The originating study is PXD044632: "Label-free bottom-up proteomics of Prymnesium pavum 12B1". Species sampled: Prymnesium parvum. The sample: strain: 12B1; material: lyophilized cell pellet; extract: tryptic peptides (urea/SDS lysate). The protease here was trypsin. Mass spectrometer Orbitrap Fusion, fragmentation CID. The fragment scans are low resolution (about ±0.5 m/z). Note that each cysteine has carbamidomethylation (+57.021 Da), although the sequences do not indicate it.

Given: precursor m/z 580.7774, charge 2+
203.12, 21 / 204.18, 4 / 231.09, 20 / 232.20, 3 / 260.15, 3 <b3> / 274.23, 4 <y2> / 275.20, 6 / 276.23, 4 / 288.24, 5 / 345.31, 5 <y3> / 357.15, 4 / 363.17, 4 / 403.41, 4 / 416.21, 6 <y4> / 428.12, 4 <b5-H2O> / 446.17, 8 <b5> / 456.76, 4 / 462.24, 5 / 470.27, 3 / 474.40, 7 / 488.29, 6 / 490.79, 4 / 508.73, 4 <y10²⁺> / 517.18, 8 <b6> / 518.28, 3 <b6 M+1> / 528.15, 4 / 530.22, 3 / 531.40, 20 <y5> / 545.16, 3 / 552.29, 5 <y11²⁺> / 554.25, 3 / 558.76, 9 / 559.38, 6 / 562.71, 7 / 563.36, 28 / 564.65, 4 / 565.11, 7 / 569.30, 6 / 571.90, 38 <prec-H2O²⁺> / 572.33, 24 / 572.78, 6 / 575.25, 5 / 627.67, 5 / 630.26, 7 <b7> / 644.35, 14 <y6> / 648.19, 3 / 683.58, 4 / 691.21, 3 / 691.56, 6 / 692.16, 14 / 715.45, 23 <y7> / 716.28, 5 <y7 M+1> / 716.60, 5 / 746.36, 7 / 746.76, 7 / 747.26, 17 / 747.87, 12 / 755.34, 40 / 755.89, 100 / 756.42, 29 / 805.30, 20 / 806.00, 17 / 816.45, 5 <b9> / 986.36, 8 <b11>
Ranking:
1. GSDGEALDAAVR (prob. 0.99)
Elemental formula: C46H77N15O20
Calculated mass: 1159.5469 Da
Explained intensity: 25%
Protein match: ABC transporter domain-containing protein (AB1Y20_000498, A0AB34KAL6)
Residues: 726-737
Measured neutral mass: 1159.540 Da